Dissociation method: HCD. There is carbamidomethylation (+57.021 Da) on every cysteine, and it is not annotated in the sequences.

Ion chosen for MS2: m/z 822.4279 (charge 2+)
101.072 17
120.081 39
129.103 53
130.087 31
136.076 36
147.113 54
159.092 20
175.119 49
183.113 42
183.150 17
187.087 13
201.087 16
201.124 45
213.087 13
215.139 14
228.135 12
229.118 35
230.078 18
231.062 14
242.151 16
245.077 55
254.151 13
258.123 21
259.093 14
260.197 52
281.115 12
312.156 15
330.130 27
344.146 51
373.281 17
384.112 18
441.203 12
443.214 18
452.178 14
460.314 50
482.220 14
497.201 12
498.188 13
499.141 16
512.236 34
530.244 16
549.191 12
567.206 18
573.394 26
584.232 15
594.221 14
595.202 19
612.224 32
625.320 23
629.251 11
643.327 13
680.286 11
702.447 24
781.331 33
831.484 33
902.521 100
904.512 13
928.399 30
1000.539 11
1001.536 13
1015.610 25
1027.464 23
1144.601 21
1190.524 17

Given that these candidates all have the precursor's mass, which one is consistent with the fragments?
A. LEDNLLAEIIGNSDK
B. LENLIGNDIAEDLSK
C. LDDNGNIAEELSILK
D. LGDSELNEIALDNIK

C, namely LDDNGNIAEELSILK.

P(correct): 99%
Fragment matches: 147.113 y1; 260.197 y2; 373.281 y3; 460.314 y4; 573.394 y5; 702.447 y6; 831.484 y7; 902.521 y8; 1015.610 y9; 229.118 b2; 344.146 b3; 629.251 b6; 129.103 y1-H2O; 130.087 y1-NH3; 497.201 b5-H2O; 498.188 b5-NH3; 612.224 b6-NH3; 201.124 a2; 330.130 internal AEE; 443.214 internal IAEE